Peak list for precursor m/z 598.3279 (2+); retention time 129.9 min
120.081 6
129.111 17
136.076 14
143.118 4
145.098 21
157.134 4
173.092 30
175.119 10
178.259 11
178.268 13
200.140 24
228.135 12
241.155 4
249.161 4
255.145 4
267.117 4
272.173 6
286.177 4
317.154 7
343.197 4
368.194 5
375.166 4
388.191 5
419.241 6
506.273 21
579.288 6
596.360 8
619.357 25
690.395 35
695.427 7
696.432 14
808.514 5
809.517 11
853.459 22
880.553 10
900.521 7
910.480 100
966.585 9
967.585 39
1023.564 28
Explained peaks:
- y1, 175.119
- y2, 272.173
- y3, 419.241
- y4, 506.273
- y5, 619.357
- y7, 853.459
- y8, 910.480
- y9, 1023.564
- b2, 173.092
- b3, 286.177
- b4, 343.197
- y2-NH3, 255.145
- a2, 145.098
- Imm-F, 120.081
- Imm-Y, 136.076
Rank 1: TAIGYALSFPR (almost certain)
Chemical formula: C56H86N14O15; Calculated mass: 1194.6397 Da; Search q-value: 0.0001; From protein: 1-deoxy-D-xylulose 5-phosphate reductoisomerase (dxr, Q2K3K0); Species: Rhizobium etli; Observed mass: 1194.641 Da

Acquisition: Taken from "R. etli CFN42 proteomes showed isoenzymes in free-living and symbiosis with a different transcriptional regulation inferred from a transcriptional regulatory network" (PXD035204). The biological source of the sample is Rhizobium etli CFN 42. Sample details: strain: CFN42; material: free-living cells; setting: free-living culture; time: 6 h growth; medium: minimal medium with ammonium chloride and succinate. Protein digestion was performed with trypsin. Setup: LTQ, HCD.